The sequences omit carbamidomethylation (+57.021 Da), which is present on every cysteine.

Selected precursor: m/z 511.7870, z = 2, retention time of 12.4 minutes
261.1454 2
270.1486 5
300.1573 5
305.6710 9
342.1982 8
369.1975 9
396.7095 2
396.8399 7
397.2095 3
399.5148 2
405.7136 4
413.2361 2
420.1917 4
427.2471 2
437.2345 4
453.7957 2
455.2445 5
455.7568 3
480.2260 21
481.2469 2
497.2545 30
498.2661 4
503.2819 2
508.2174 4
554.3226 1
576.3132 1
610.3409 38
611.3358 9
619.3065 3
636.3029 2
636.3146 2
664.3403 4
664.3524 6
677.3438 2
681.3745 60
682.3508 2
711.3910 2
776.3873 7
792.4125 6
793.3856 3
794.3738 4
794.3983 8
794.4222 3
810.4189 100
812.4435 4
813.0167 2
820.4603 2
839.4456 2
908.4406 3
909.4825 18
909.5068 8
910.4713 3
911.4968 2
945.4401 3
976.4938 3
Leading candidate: LVEALQGHR
Reliability: very strong, 99%
Modified residues: none
Elemental formula: C44H75N15O13
Error: -7.3 ppm
Matched intensity: 72%
Observed mass: 1021.559 Da
Labelled peaks: 305.67 [y5^2+], 342.20 [b3], 369.20 [y3], 396.71 [y7-H2O^2+], 405.71 [y7^2+], 413.24 [b4], 455.24 [y8^2+], 480.23 [y4-NH3], 497.25 [y4], 503.28 [precursor-NH3^2+], 610.34 [y5], 664.35 [y6-NH3], 681.37 [y6], 711.39 [b7], 792.41 [y7-H2O], 793.39 [y7-NH3], 810.42 [y7], 909.48 [y8]

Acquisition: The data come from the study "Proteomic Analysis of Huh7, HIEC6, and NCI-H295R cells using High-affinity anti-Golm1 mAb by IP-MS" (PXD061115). The sample under study is from Homo sapiens. The sample: strain: HIEC-6; treatment: control IgG pull-down; extract: immunoprecipitation. For digestion, trypsin was used. What were the spectra measured on? Bruker Daltonics timsTOF series.